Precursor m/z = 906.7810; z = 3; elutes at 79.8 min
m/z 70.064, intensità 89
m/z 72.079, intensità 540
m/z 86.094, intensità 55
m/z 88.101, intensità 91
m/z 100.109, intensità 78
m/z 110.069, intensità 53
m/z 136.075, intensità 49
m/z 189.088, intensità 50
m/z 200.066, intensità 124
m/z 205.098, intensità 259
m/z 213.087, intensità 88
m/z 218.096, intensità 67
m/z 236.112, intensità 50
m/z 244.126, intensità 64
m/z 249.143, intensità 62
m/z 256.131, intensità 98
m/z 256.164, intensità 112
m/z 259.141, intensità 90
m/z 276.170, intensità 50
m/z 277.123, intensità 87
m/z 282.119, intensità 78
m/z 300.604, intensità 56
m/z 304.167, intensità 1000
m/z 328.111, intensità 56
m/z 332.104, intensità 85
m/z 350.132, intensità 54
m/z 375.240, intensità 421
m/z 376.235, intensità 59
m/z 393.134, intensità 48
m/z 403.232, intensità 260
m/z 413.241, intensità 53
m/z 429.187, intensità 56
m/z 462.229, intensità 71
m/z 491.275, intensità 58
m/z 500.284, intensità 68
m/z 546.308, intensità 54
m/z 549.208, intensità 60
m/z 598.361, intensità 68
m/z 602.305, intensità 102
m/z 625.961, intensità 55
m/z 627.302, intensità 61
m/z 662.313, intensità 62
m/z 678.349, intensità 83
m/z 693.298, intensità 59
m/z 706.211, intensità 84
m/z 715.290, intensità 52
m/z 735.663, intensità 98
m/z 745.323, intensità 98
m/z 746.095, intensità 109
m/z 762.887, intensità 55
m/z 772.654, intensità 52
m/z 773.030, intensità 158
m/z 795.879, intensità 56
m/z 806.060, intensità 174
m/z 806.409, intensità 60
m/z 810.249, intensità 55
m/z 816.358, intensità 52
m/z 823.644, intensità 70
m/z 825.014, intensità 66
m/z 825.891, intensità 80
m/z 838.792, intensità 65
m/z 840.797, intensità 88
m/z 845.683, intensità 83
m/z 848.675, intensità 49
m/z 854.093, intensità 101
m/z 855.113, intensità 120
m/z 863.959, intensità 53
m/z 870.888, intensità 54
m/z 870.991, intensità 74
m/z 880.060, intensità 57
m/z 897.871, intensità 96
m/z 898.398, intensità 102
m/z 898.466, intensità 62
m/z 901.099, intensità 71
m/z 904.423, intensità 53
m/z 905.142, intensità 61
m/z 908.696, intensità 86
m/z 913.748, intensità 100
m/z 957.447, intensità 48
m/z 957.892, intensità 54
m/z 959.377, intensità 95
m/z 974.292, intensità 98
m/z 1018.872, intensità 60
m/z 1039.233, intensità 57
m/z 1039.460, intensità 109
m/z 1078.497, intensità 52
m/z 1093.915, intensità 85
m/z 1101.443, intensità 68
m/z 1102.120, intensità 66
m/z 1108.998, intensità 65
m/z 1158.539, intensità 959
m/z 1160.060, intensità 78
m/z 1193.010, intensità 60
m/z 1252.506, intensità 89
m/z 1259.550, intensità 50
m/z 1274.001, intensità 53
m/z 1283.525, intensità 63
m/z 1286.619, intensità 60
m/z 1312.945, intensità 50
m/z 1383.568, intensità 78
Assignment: FGVVPDDELRPTDEDGAVQFENLR
Confidence: 90%
Also possible: none
Mods: none | Monoisotopic mass: 2717.2933 Da | Intensity explained: 41% | Bonds covered: 7 of 23 | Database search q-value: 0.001 | Protein's organism: Haloferax mediterranei | Measured neutral mass: 2717.321 Da | Order not shown by the fragments: F1-G2, D6-R10, P11-V18, F20-R24
Annotation: b3 304.17 | y20++ 1158.54 | immonium V 72.08 | a4 375.24 | b4 403.23 | b2 205.10 | internal GVV 256.16 | b17-H2O++ 898.40 | immonium P 70.06 | y5 678.35 | prec-NH3+++ 901.10 | b5 500.28 | y6 806.41 | internal PDD 328.11 | y14++ 795.88 | immonium L/I 86.09 | a3 276.17

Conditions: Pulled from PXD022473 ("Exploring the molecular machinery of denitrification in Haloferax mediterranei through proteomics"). Species of origin: Haloferax mediterranei ATCC 33500. Experimental condition: strain: R-4 (ATCC 33500); material: membrane fraction (detergent micelles); genotype: wild type; treatment: anaerobic with 50 mM nitrate (denitrifying); time: 6 days anaerobic incubation; medium: 20% salt water with 0.5% yeast extract; extract: Triton X-100 solubilised membrane proteins; method: reversed-phase peptide LC, positive ESI QTOF, Auto MS/MS. The protease here was trypsin. The experiment used CID for fragmentation.